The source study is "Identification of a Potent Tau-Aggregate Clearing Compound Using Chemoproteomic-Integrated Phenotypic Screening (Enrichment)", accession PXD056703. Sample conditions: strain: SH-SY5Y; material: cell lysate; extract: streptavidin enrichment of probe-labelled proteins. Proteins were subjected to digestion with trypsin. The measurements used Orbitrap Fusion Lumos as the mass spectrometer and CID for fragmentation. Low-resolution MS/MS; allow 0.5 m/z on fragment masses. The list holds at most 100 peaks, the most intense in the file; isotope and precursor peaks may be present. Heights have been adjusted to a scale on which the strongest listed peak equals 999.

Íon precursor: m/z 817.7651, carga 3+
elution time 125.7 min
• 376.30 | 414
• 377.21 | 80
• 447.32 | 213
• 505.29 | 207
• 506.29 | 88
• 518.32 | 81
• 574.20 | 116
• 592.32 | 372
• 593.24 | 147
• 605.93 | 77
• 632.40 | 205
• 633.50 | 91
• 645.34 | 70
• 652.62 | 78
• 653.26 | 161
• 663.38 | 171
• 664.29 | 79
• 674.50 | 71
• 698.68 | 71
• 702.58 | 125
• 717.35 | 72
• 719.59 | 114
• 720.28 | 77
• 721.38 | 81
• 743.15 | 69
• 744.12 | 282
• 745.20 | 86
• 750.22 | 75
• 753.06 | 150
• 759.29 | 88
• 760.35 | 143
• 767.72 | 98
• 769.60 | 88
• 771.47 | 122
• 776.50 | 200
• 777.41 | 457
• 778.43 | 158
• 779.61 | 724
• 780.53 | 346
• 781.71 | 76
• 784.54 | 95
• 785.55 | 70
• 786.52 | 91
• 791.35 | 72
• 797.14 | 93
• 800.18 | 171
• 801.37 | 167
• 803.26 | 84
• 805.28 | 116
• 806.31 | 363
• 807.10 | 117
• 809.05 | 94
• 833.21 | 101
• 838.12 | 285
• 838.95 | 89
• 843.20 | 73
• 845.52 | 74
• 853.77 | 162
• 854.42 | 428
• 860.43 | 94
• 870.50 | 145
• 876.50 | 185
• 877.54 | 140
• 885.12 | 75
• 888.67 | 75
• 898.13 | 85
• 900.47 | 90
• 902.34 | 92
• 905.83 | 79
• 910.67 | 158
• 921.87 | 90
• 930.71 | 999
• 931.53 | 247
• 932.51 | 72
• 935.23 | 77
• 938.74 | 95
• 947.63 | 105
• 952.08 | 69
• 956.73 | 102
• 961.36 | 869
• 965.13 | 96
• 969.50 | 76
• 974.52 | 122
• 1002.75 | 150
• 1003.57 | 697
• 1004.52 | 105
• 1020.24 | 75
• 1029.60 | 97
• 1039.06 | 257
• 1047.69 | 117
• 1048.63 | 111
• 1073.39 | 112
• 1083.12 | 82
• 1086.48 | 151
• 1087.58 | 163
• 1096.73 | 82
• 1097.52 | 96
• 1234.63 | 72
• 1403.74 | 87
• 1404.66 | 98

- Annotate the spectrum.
  376.30,y1
505.29,y2
592.32,y3
663.38,y4
777.41,y5
876.50,y6
947.63,y7
776.50,y13++
771.47,b7
900.47,b8
1086.48,b10
1403.74,b13
702.58,b13++
753.06,b14++
838.12,b16++
930.71,b18++
645.34,y4-H2O
760.35,y5-NH3
674.50,y11-H2O++
969.50,b9-H2O
779.61,b15-H2O++
965.13,b19-H2O++
1029.60,b20-H2O++
377.21,y1 isotope
506.29,y2 isotope
593.24,y3 isotope
664.29,y4 isotope
778.43,y5 isotope

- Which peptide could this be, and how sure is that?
  IQSALEEESVFAVTAVNASEK(tmt)
Confidence: 99%
Also possible: none

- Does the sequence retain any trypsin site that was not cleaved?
  No, none.

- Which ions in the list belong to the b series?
  b7, b8, b10, b13, b14, b16 and b18.